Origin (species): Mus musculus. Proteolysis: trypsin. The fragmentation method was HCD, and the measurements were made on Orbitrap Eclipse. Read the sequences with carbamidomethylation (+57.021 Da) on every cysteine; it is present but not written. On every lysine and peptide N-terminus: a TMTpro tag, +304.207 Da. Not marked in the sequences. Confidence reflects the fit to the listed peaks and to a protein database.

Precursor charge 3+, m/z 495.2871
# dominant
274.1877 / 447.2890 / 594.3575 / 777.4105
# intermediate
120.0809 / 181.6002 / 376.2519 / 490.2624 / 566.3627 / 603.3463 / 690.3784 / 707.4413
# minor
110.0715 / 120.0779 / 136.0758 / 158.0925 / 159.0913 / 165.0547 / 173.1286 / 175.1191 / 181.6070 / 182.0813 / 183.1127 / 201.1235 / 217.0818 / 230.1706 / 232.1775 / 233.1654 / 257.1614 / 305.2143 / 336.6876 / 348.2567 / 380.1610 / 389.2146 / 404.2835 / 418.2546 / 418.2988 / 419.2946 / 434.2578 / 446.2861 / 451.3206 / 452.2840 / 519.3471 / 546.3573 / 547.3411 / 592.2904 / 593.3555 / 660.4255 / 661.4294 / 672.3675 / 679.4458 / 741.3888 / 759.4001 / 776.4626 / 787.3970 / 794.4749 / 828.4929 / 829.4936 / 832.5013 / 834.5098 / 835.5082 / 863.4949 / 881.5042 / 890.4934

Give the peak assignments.
175.12 [y1 +R], 274.19 [y2 +V], 389.21 [y3 +D], 490.26 [y4 +T], 603.35 [y5 +L], 690.38 [y6 +S], 777.41 [y7 +S], 890.49 [y8 +L], 376.25 [b1 +A], 447.29 [b2 +A], 594.36 [b3 +F], 707.44 [b4 +L], 794.47 [b5 +S], 881.50 [b6 +S], 158.09 [y1-NH3], 257.16 [y2-NH3], 672.37 [y6-H2O], 336.69 [y6-H2O²⁺], 759.40 [y7-H2O], 776.46 [b5-H2O], 863.49 [b6-H2O], 348.26 [a1], 419.29 [a2], 566.36 [a3], 679.45 [a4], 173.13 [LS-CO internal], 183.11 [LS-H2O internal], 201.12 [LS internal], 217.08 [TD internal], 120.08 [imm(F)], 305.21 [whole tag]

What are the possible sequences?
AAFLSSLTDVR
How sure: very high
Runners-up: none in contention

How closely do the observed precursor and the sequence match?
Compared with the calculated m/z (495.2862), the error amounts to +1.9 ppm.

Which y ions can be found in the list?
y1, y2, y3, y4, y5, y6, y7 and y8.

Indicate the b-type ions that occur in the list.
b1, b2, b3, b4, b5 and b6.